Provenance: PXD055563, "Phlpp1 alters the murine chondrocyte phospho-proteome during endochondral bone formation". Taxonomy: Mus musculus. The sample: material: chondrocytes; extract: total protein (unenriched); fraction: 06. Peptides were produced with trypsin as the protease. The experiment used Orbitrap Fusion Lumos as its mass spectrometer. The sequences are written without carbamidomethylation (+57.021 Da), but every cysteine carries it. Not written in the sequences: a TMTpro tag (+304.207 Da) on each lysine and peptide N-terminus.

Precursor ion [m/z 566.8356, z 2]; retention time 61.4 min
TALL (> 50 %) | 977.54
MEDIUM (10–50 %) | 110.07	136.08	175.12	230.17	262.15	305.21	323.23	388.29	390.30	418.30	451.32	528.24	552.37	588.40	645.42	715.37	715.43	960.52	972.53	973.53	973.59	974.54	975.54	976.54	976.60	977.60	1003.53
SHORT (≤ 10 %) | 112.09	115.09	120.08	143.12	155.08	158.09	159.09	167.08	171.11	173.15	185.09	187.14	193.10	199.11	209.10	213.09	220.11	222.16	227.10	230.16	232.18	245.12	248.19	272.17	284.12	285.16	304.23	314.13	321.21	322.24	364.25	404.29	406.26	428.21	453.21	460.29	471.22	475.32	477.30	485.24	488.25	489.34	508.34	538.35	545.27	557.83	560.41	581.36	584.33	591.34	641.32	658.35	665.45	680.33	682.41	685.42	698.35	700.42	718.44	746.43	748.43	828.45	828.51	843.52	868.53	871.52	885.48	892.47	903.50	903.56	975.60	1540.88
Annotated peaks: 175.12 (y1 +R); 262.15 (y2 +S); 488.25 (y4 +PE); 545.27 (y5 +G); 658.35 (y6 +L); 715.37 (y7 +G); 418.30 (b1 +L); 475.32 (b2 +G); 588.40 (b3 +L); 645.42 (b4 +G); 871.52 (b6 +PE); 158.09 (y1-NH3); 245.12 (y2-NH3); 471.22 (y4-NH3); 528.24 (y5-NH3); 641.32 (y6-NH3); 698.35 (y7-NH3); 390.30 (a1); 560.41 (a3); 843.52 (a6); 557.83 (prec-H2O++); 284.12 (int(GPE)); 314.13 (int(PES)); 112.09 (immonium R-NH3); 305.21 (intact tag)
Best candidate: LGLGPESR - high
Formula: C43[13C]7H86N12[15N]2O15 | Theoretical neutral mass: 1131.6573 Da | Precursor mass error: -0.5 ppm | Bond coverage: 6 of 7